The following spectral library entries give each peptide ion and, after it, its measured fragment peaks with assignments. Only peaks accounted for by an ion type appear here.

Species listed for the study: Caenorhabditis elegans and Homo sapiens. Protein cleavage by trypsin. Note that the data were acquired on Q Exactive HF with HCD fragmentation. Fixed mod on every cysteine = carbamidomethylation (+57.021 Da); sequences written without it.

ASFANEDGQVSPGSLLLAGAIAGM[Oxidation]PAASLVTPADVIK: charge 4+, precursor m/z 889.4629
260.1968 (10.4) <y2>
276.1018 (14.1) <AGM[Oxidation] internal>
284.1234 (21.3) <PAD internal>
288.1334 (17.1) <b3-H2O>
313.1869 (14.3) <y6-NH3^2>
327.1647 (9.6) <PAAS internal>
355.1961 (22.5) <PGSL internal>
359.2632 (9.7) <y3>
377.1806 (10.5) <b4>
383.1902 (21.9) <PADV internal>
389.1823 (12.7) <IAGM[Oxidation] internal>
468.2774 (17.1) <PGSLL internal>
474.2914 (8.7) <y4>
496.2759 (12.1) <PADVI internal>
539.3170 (10.1) <PAASLV internal>
581.3633 (12.6) <PGSLLL internal>
603.2385 (12.0) <b6-NH3>
620.2661 (12.1) <b6>
641.3730 (11.2) <y13^2>
642.3807 (100.0) <y6>
743.4290 (86.3) <y7>
842.4982 (84.3) <y8>
920.3762 (17.9) <b9>
955.5823 (26.9) <y9>
1001.4265 (11.5) <b10-H2O>
1002.4133 (15.3) <b10-NH3>
1019.4388 (52.7) <b10>
1042.6157 (55.2) <y10>
1088.4597 (22.7) <b11-H2O>
1106.4768 (34.0) <b11>
1113.6464 (35.6) <y11>
1281.7374 (87.4) <y13>
1329.5656 (15.1) <b14-H2O>
1347.5875 (8.6) <b14>
1443.6569 (10.2) <b15-NH3>
1460.6796 (13.3) <b15>
1573.7520 (9.3) <b16>
Assignment confidence: 99%

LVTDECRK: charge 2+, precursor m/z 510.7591
72.0806 (40.5) <V immonium>
74.0598 (6.8) <T immonium>
84.0442 (7.0) <E-H2O immonium>
84.0806 (23.9) <K-NH3 immonium>
86.0962 (87.9) <L/I immonium>
101.1068 (3.8) <K immonium>
102.0544 (3.7) <E immonium>
112.0863 (2.9) <R-NH3 immonium>
129.1019 (32.4) <y1-H2O>
130.0858 (15.1) <y1-NH3>
147.1125 (33.0) <y1>
185.1643 (100.0) <a2>
201.1218 (4.1) <VT internal>
213.1592 (24.0) <b2>
217.0801 (4.4) <TD internal>
404.6821 (5.2) <y6^2>
454.2141 (3.1) <y7^2>
463.2432 (8.0) <y3>
592.2835 (14.3) <y4>
707.3143 (8.7) <y5>
790.3461 (3.7) <y6-H2O>
791.3278 (2.6) <y6-NH3>
808.3614 (34.4) <y6>
907.4326 (2.6) <y7>
Assignment confidence: 99%

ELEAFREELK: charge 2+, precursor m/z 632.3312
102.0547 (33.4) <a1>
112.0868 (4.6) <R-NH3 immonium>
120.0805 (37.2) <F immonium>
129.1019 (57.4) <y1-H2O>
130.0861 (46.1) <y1-NH3>
147.1125 (71.3) <y1>
201.0856 (4.6) <EA internal>
215.1386 (100.0) <a2>
225.1234 (20.5) <b2-H2O>
242.1845 (5.6) <y2-H2O>
243.1329 (20.1) <b2>
260.1962 (36.3) <y2>
354.1653 (10.1) <b3-H2O>
372.1759 (4.7) <b3>
425.2028 (4.7) <b4-H2O>
623.3199 (7.3) <prec-H2O^2>
821.4439 (11.5) <y6>
875.4295 (11.2) <b7>
892.4861 (19.7) <y7>
976.4754 (7.1) <a8>
986.4564 (17.0) <b8-H2O>
1003.5110 (8.8) <y8-H2O>
1004.4672 (23.0) <b8>
1021.5311 (27.3) <y8>
1117.5469 (8.6) <b9>
Assignment confidence: 99%

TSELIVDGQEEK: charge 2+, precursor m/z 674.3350
101.0708 (8.9) <Q immonium>
102.0546 (42.6) <E immonium>
129.1021 (32.2) <y1-H2O>
130.0862 (13.2) <y1-NH3>
147.1124 (18.3) <y1>
161.0915 (38.5) <a2>
171.0760 (63.9) <b2-H2O>
185.1641 (21.3) <IV-CO internal>
189.0868 (51.7) <b2>
199.0714 (13.0) <SE-H2O internal>
199.1808 (10.0) <LI-CO internal>
213.1590 (16.1) <IV internal>
215.1385 (25.0) <EL-CO internal>
217.0811 (22.6) <SE internal>
227.1754 (9.7) <LI internal>
243.1329 (28.5) <EL internal>
258.1446 (9.8) <y2-H2O>
276.1555 (14.0) <y2>
300.1181 (100.0) <b3-H2O>
312.1551 (6.3) <SEL-H2O internal>
318.1285 (75.2) <b3>
330.1656 (20.2) <SEL internal>
387.1874 (16.9) <y3-H2O>
403.2192 (11.6) <a4>
405.1986 (9.7) <y3>
413.2001 (16.9) <b4-H2O>
431.2125 (46.7) <b4>
590.2748 (61.0) <y5>
705.3032 (50.8) <y6>
786.3685 (7.2) <y7-H2O>
804.3702 (94.8) <y7>
917.4561 (60.2) <y8>
1030.5359 (15.8) <y9>
1159.5759 (10.2) <y10>
Assignment confidence: 99%

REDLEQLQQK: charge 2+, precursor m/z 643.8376
101.0706 (63.8) <Q immonium>
102.0548 (16.2) <E immonium>
129.1019 (100.0) <y1-H2O>
130.0859 (47.9) <y1-NH3>
147.1124 (72.8) <y1>
257.1596 (25.6) <y2-H2O>
258.1435 (70.0) <y2-NH3>
275.1701 (27.2) <y2>
385.2184 (25.5) <y3-H2O>
401.1757 (45.5) <b3>
514.2652 (14.9) <b4>
771.3620 (45.8) <b6>
856.4504 (29.2) <a7>
884.4492 (45.7) <b7>
984.4880 (16.3) <y8-NH3>
1012.5043 (51.2) <b8>
1140.5707 (14.8) <b9>
Assignment confidence: 99%